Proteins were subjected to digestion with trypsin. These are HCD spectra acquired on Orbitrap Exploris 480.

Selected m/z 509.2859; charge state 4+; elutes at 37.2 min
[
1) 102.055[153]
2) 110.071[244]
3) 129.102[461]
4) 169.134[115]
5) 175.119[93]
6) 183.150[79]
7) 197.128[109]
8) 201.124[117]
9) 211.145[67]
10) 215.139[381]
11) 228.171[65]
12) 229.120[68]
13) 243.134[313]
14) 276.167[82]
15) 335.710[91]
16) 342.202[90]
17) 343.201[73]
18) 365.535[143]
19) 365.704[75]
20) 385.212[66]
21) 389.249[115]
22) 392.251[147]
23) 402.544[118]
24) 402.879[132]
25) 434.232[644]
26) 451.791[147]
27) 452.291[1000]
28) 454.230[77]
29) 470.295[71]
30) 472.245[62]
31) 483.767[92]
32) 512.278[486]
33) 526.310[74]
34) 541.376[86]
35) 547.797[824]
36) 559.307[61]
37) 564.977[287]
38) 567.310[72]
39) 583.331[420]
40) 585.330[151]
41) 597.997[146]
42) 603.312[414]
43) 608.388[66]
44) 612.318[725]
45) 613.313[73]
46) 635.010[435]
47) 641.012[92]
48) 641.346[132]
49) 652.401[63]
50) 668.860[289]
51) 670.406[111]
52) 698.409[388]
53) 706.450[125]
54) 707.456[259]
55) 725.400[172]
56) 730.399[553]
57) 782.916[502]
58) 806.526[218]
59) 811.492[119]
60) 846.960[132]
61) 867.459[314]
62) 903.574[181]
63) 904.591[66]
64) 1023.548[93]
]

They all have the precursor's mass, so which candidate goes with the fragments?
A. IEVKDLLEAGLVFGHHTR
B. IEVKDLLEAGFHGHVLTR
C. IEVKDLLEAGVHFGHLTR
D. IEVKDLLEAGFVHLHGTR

IEVKDLLEAGVHFGHLTR, labeled C. The counts of b and y ions that match are 21 for A, 22 for B, 28 for C and 22 for D.

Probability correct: 99%
Fragment annotation:
y1 175.119
y2 276.167
y3 389.249
y4 526.310
y5 583.331
y6 730.399
y6^2 365.704
y7 867.459
y7^2 434.232
y8^2 483.767
y9 1023.548
y9^2 512.278
y10^2 547.797
y10^3 365.535
y11^2 612.318
y12^2 668.860
y13^2 725.400
y14^2 782.916
y15^2 846.960
y15^3 564.977
y16^3 597.997
y17^3 641.012
b2 243.134
b3 342.202
b4 470.295
b5 585.330
b6 698.409
b7 811.492
y11-18^2 603.312
b4-18 452.291
b5-18 567.310
a2 215.139
int(EV-28) 201.124
int(VK) 228.171
int(EV) 229.120
Imm-E 102.055
Imm-H 110.071
y17^3+i 641.346